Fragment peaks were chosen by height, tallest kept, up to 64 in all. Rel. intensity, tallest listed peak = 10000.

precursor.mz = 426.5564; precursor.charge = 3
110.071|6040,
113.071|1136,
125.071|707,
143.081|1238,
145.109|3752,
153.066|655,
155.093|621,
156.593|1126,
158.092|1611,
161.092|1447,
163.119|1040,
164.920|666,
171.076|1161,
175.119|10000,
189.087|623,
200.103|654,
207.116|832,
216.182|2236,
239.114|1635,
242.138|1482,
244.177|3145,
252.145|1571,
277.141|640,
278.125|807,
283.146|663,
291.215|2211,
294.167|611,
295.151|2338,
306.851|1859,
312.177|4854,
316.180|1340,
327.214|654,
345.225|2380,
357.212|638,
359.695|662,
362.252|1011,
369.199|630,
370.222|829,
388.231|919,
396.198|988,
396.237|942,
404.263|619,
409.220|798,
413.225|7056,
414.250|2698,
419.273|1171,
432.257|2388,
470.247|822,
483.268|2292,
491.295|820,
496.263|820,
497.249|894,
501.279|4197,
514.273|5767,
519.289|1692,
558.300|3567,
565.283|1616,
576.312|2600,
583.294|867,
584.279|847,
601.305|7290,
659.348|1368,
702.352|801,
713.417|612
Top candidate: [+144.1021]-VTSSGTSTTHR
ID confidence: near certain, 99%
Mods: an iTRAQ 4-plex tag on the N-terminus; Chemical formula: C48[13C]3H88N17[15N]O20; Calculated monoisotopic mass: 1276.6493 Da; Precursor error: -1.5 ppm; Share of listed intensity explained: 75%; Cleavages seen: 10 of 10
Fragment matches: 175.119 -> y1 +R | 312.177 -> y2 +H | 156.593 -> y2^2+ | 413.225 -> y3 +T | 207.116 -> y3^2+ | 514.273 -> y4 +T | 601.305 -> y5 +S | 702.352 -> y6 +T | 244.177 -> b1 +[+144.1021]-V | 345.225 -> b2 +T | 432.257 -> b3 +S | 519.289 -> b4 +S | 576.312 -> b5 +G | 158.092 -> y1-NH3 | 294.167 -> y2-H2O | 295.151 -> y2-NH3 | 396.198 -> y3-NH3 | 496.263 -> y4-H2O | 497.249 -> y4-NH3 | 583.294 -> y5-H2O | 584.279 -> y5-NH3 | 327.214 -> b2-H2O | 414.250 -> b3-H2O | 501.279 -> b4-H2O | 558.300 -> b5-H2O | 659.348 -> b6-H2O | 216.182 -> a1 | 404.263 -> a3 | 491.295 -> a4 | 161.092 -> internal TS-CO | 171.076 -> internal TS-H2O | 189.087 -> internal TS | 239.114 -> internal TH | 110.071 -> immonium H | 145.109 -> intact tag

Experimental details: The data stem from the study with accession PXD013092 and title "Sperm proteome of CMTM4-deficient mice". The sample material stems from Mus musculus. Sample conditions: material: sperm; itraq mix: Cmtm4 knockout and wild type. Protein cleavage by trypsin. The experiment used Q Exactive as its mass spectrometer.